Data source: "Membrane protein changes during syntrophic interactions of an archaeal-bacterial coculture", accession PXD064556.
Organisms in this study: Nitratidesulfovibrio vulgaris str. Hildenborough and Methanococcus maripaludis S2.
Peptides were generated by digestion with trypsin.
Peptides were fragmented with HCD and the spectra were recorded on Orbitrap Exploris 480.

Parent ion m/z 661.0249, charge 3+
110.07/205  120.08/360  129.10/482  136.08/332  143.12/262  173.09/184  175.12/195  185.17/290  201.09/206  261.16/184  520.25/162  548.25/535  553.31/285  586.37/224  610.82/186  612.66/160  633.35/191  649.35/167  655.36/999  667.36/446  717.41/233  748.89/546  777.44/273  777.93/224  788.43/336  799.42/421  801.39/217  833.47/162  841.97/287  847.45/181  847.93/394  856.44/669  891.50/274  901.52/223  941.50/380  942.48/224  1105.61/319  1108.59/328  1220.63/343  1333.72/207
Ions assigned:
- 120.08: immonium F
- 129.10: a2
- 136.08: immonium Y
- 175.12: y1
- 553.31: y9^2+
- 610.82: y10^2+
- 667.36: y11^2+
- 748.89: y12^2+
- 788.43: y6
- 799.42: y13^2+
- 847.93: y14-NH3^2+
- 856.44: y14^2+
- 901.52: y7
- 941.50: y16^2+
- 1105.61: y9
- 1220.63: y10
- 1333.72: y11
First choice: VGINTYLDGFLKEENIR 0.99
Modified residues: none; Elemental formula: C89H141N23O28; Calculated mass: 1980.0316 Da; Error: +10.7 ppm; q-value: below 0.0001; Neutral mass: 1980.053 Da; Residues the ladder does not order: G2-I3, G9-F10, K12-I16